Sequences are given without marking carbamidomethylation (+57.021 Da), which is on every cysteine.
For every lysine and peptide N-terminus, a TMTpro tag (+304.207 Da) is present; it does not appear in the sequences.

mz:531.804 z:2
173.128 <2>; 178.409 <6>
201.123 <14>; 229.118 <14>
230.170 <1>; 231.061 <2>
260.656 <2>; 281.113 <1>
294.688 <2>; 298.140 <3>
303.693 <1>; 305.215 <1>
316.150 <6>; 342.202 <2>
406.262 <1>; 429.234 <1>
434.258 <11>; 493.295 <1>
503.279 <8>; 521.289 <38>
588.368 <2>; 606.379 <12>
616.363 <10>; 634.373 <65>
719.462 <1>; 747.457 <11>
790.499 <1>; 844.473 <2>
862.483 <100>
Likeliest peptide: no peptide assigned

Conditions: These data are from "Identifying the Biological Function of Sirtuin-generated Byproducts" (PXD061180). The sample comes from Homo sapiens. Conditions of this sample: strain: HCT116; material: cell lysate; extract: soluble fraction after 48-58 °C heat gradient; multiplexed treatments: water control, O-acetyl-ADP-ribose, ADP-ribose, nicotinamide, NAD, AMP (1 mM each). The peptides result from digestion with trypsin. Instrument: Orbitrap Fusion Lumos (fragmentation by HCD).